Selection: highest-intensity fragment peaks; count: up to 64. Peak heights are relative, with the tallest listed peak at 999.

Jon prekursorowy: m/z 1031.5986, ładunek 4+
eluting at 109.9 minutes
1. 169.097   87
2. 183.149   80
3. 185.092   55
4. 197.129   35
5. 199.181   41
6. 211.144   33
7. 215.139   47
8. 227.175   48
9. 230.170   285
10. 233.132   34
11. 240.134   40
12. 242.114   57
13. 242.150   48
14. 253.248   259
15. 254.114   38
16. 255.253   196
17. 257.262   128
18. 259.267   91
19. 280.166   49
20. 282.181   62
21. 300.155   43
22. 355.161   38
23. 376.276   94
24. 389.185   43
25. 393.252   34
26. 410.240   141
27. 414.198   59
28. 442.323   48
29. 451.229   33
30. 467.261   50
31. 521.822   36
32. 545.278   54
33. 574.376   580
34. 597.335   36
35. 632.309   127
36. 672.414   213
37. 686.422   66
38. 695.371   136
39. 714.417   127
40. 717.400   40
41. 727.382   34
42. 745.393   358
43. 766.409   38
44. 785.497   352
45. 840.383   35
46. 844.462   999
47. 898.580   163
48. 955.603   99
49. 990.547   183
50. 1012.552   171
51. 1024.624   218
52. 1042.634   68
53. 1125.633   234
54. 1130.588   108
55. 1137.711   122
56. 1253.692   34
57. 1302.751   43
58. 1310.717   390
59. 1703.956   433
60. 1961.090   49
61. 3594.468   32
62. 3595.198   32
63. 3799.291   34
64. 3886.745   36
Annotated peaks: 376.276 = y1, 574.376 = y3, 990.547 = y7, 1703.956 = y11, 1961.090 = y14, 545.278 = b3, 632.309 = b4, 745.393 = b5, 844.462 = b6, 1012.552 = b8, 1125.633 = b9, 1253.692 = b10, 1310.717 = b11, 727.382 = b5-H2O, 717.400 = a5, 169.097 = internal PA, 197.129 = internal VP, 199.181 = internal LI-CO, 215.139 = internal LT, 227.175 = internal LI, 242.150 = internal IQ, 282.181 = internal PAI, 300.155 = internal IDA, 410.240 = internal PAIQ, 414.198 = internal QGID, 467.261 = internal PAIQG, 714.417 = internal PQMK[+229.1629], 230.170 = tag ion
Suggested sequence: [+229.1629]-DAESIVPAIQGIDALIILTSAVPQMK[+229.1629]PGFDPTK[+229.1629]
P(correct): 90%
Mods: a TMT 6/10/11-plex tag on the N-terminus, a TMT 6/10/11-plex tag on K26 and a TMT 6/10/11-plex tag on K33; Formula: C179[13C]12H315N40[15N]3O54S; Share of listed intensity explained: 61%; Source protein: NAD(P)-binding domain-containing protein (KIW84_076528, A0A9D5A2H6); Position in protein: 90-122

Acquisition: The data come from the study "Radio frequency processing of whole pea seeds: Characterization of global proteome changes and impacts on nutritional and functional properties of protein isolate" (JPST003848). The sample analysed here came from Lathyrus oleraceus subsp. oleraceus. Experimental condition: material: seed protein isolate. Proteolytic enzyme: trypsin. Mass spectrometer used: Q Exactive.